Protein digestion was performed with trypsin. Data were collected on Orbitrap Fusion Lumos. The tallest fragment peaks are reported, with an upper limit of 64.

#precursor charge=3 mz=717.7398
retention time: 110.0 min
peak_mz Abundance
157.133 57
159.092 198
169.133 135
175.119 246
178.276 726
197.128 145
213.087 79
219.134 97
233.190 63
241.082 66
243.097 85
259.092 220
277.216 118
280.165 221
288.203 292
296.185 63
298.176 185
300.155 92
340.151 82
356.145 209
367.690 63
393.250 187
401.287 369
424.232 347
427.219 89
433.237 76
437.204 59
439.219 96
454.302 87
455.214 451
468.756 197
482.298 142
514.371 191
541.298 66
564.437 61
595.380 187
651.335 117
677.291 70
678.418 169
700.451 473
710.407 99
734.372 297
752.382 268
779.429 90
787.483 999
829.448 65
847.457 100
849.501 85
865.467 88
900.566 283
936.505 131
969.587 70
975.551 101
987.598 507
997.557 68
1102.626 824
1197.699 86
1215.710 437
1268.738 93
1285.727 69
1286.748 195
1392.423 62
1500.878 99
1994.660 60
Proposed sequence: [+42.0106]-TDPVPVTIALDSLSWLLLR 55%
Precursor neutral mass: 2150.198 Da
Fragment matches: 175.119 y1, 288.203 y2, 401.287 y3, 514.371 y4, 700.451 y5, 787.483 y6, 900.566 y7, 987.598 y8, 1102.626 y9, 1215.710 y10, 1286.748 y11, 1500.878 y13, 259.092 b2, 356.145 b3, 455.214 b4, 651.335 b6, 752.382 b7, 865.467 b8, 936.505 b9, 969.587 y8-18, 1197.699 y10-18, 1268.738 y11-18, 241.082 b2-18, 437.204 b4-18, 734.372 b7-18, 847.457 b8-18, 427.219 a4, 169.133 internal PV-28, 197.128 internal PV, 213.087 internal DP, 280.165 internal PVT-18, 298.176 internal PVT, 300.155 internal ALD, 393.250 internal PVPV, 482.298 internal PVTIA, 595.380 internal PVTIAL, 159.092 imm W